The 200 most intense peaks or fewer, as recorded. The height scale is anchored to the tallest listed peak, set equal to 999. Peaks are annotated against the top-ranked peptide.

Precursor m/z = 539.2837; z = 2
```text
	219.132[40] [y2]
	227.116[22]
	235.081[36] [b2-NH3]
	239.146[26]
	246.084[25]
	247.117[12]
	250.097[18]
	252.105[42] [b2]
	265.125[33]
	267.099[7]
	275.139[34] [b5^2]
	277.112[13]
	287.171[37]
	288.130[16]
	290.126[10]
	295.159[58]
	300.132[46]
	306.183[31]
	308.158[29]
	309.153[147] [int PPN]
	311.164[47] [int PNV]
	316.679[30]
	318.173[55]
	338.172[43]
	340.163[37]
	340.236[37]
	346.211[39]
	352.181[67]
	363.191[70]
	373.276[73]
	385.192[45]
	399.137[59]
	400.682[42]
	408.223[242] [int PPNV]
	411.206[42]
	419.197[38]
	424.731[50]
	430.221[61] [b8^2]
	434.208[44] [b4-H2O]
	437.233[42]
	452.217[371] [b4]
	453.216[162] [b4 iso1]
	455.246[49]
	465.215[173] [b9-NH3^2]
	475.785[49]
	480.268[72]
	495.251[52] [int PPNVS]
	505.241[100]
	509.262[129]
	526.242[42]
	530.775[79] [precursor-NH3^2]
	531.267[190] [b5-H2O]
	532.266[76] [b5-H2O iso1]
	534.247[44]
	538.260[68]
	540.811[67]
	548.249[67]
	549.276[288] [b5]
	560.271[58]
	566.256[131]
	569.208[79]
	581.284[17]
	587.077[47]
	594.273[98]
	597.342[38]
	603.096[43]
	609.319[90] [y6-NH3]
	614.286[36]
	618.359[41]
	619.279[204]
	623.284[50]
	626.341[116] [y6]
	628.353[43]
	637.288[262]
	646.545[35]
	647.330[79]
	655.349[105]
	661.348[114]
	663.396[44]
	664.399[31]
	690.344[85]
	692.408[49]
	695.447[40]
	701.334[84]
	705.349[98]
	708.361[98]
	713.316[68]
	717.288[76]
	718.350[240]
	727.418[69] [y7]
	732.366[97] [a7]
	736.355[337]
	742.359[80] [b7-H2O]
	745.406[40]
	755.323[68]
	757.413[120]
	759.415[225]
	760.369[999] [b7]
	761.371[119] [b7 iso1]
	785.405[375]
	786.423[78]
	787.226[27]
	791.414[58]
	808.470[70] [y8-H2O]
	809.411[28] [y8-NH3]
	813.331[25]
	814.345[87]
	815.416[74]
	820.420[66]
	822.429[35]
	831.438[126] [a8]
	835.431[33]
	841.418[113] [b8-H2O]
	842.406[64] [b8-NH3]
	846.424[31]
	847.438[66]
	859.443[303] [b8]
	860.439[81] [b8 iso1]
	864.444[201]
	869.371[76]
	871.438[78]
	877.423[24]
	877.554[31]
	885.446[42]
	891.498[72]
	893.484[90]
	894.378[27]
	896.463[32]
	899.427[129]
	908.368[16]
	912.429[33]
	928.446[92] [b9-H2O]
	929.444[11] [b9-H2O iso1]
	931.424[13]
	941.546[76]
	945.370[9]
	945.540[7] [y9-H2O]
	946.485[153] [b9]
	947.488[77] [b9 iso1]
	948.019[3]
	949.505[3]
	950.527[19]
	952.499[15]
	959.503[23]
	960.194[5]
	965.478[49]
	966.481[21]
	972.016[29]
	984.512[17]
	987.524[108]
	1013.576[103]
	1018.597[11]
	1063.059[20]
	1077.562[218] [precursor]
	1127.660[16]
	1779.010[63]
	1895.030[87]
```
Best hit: NHVTPPNVSL
How sure: 99%
Competing matches: none
PTMs: none | Calculated mass: 1076.5615 Da | Precursor mass error: -8.0 ppm | Bond coverage: 7 of 9 | Taxon: Homo sapiens | Neutral mass: 1076.553 Da | Order not shown by the fragments: N1-H2, P6-N7

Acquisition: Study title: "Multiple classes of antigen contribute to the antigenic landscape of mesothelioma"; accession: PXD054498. The analysed material came from Homo sapiens. Sample conditions: material: pleural effusion cells; clinical group: epithelioid malignant pleural mesothelioma; extract: HLA class I peptides (W6/32 immunoprecipitation). The peptides went into the measurement without being digested by a protease. These spectra were measured on Bruker Daltonics timsTOF series.